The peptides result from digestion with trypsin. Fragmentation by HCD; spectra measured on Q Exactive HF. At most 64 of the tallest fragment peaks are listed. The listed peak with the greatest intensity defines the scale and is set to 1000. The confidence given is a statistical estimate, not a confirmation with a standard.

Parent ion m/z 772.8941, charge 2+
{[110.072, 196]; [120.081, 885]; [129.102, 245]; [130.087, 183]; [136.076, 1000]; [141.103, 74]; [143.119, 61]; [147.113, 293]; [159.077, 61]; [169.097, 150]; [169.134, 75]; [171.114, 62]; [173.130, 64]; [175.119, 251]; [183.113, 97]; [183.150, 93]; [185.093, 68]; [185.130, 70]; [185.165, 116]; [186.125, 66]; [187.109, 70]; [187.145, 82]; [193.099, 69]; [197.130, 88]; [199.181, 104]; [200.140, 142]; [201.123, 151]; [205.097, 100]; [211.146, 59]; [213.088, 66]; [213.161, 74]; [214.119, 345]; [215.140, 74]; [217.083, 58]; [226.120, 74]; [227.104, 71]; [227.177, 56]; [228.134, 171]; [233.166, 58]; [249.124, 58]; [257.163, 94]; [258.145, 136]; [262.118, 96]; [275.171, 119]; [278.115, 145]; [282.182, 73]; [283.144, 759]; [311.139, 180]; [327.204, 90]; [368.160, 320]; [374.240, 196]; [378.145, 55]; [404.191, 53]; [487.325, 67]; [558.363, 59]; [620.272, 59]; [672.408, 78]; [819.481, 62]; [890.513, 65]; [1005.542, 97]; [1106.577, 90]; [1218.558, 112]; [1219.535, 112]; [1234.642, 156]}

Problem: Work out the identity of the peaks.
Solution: {"120.081": "imm F", "129.102": "y1-H2O", "130.087": "y1-NH3", "136.076": "imm Y", "147.113": "y1", "185.130": "AI internal", "185.165": "IV-CO internal", "200.140": "VQ-CO internal", "205.097": "FG internal", "213.161": "IV internal", "217.083": "TD internal", "228.134": "VQ internal", "257.163": "y2-H2O", "258.145": "y2-NH3", "262.118": "FN internal", "275.171": "y2", "283.144": "a2", "311.139": "b2", "368.160": "b3", "374.240": "y3", "404.191": "AFNA internal", "487.325": "y4", "558.363": "y5", "672.408": "y6", "819.481": "y7", "890.513": "y8", "1005.542": "y9", "1106.577": "y10", "1234.642": "y12"}

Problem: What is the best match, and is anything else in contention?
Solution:
- YFGATDAFNAIVQK (0.99)

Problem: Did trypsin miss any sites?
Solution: None were missed.